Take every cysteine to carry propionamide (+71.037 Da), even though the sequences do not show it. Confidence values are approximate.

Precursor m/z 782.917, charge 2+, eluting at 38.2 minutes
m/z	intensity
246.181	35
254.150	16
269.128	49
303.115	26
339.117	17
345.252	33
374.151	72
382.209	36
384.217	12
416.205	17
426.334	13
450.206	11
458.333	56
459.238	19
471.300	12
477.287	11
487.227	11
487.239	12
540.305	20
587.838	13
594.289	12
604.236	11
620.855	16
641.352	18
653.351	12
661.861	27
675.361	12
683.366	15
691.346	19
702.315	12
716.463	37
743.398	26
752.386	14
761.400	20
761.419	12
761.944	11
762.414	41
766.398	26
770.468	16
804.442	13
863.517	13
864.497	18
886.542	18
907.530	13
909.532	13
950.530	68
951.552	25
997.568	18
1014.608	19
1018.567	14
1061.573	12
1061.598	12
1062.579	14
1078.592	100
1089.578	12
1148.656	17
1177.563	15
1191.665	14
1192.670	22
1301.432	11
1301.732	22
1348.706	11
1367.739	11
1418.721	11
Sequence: AQCIQSM[Oxidation]TR[Deamidated]LVVK
Confidence: strong, 90%
Matched intensity: 42% | Bonds covered: 10 of 12 | Protein match: Septin-4 (SEPTIN4, O43236) | Residues: 409-421 | Protein's organism: Homo sapiens
Assignments: y2 = 246.181 | y3 = 345.252 | b3 = 374.151 | y4 = 458.333 | a4 = 459.238 | b4 = 487.239 | y10-NH3^2 = 587.838 | y11^2 = 683.366 | b6 = 702.315 | y6 = 716.463 | y7 = 863.517 | y8 = 950.530 | y9-NH3 = 1061.573 | y9-NH3 13C = 1062.579 | y9 = 1078.592 | y10 = 1191.665 | y11-CH4SO = 1301.732 | y11-NH3 = 1348.706 | b12 = 1418.721

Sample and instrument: Organism: Homo sapiens. The sample: material: cerebral cortex; clinical group: Alzheimer disease; extract: sarkosyl-insoluble fraction. Digestion of the proteins employed trypsin. The spectra were recorded on timsTOF Pro.